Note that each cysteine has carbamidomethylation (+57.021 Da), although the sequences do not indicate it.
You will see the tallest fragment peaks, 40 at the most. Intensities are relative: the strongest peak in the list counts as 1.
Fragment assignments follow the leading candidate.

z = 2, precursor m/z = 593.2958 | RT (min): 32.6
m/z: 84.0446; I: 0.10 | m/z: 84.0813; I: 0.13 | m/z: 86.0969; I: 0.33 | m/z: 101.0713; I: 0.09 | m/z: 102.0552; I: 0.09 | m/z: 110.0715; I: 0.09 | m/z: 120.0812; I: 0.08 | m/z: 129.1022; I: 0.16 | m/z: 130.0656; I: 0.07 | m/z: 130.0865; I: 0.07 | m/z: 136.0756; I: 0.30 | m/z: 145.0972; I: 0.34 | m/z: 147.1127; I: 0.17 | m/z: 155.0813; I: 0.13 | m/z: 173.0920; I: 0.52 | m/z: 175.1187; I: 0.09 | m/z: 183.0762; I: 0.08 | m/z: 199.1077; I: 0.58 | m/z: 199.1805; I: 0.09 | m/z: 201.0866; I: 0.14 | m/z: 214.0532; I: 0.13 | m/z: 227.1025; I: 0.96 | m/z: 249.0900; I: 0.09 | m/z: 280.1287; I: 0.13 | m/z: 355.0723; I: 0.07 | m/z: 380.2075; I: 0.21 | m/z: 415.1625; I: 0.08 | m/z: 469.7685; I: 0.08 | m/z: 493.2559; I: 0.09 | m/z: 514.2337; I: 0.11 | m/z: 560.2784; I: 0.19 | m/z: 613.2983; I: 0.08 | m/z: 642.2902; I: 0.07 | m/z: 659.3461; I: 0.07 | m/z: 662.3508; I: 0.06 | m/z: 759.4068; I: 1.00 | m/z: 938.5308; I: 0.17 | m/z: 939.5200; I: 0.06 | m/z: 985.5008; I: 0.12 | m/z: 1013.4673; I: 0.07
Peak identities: 147.1127 = y1+ +K, 662.3508 = y6+, 759.4068 = y7+ +P, 380.2075 = y7++, 985.5008 = y9+ +PE, 493.2559 = y9++, 201.0866 = b2+ +EA, 129.1022 = y1-H2O+, 130.0865 = y1-NH3+, 183.0762 = b2-H2O+, 280.1287 = b3-H2O+, 102.0552 = a1+, 173.0920 = a2+, 415.1625 = int(EPGM), 514.2337 = int(PGMEV), 613.2983 = int(PGMEVV), 84.0446 = immonium E-H2O, 84.0813 = immonium K-NH3
Candidate: EAPEPGMEVVK (prob. 90%)
Modifications: none | Elemental formula: C51H84N12O18S | Calculated monoisotopic mass: 1184.5747 Da | Matched intensity: 45% | Backbone bonds with an ion: 4 of 10 | Neutral mass: 1184.577 Da | Order not shown by the fragments: E1-A2, P3-E4, G6-V10

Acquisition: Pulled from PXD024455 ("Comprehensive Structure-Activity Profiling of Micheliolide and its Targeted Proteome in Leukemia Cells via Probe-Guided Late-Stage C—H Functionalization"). The specimen is from Homo sapiens. Experimental condition: strain: M9-ENL1; material: cell lysate; extract: neutravidin pull-down with biotinylated micheliolide probe. Enzymatic digestion was performed using trypsin. Fragmentation by HCD; spectra measured on Q Exactive Plus.